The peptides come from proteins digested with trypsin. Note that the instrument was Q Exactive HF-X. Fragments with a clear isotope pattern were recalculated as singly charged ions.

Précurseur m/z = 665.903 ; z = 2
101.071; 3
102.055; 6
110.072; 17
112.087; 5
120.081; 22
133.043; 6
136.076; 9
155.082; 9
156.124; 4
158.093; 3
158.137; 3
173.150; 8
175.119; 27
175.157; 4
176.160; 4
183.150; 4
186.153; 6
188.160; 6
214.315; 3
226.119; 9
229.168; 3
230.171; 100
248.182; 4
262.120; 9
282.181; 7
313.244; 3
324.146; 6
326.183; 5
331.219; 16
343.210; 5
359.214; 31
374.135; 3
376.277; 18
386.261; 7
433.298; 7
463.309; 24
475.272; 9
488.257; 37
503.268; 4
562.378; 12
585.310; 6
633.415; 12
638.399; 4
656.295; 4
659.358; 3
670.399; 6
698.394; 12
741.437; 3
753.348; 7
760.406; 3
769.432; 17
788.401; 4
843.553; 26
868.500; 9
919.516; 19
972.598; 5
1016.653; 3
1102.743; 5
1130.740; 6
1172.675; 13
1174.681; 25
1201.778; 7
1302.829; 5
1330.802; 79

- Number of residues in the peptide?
  Residues: 8.

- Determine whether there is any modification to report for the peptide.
  Yes. Modification list: a TMT 6/10/11-plex tag on the N-terminus and a TMT 6/10/11-plex tag on K8.

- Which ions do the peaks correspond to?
  y1 (376.277); y2 (463.309); y3 (562.378); y4 (633.415); y6 (843.553); y7 (972.598); b1 (359.214); b2 (488.257); b3 (585.310); b4 (698.394); b5 (769.432); b6 (868.500); a1 (331.219); a4 (670.399); a5 (741.437); p (1330.802); internal PLA (282.181); immonium E (102.055); tag ion (230.171)

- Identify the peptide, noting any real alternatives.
  (tmt)-EEPLAVSK(tmt) (confidence 99%)

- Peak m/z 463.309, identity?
  The peak at m/z 463.309 belongs to y2, i.e. the last 2 residues (SK), charge 1+.

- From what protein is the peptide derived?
  Proliferation marker protein Ki-67 (MKI67, P46013), residues 2493 to 2500.

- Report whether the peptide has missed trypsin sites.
  No, none.

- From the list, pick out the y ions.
  y1, y2, y3, y4, y6 and y7.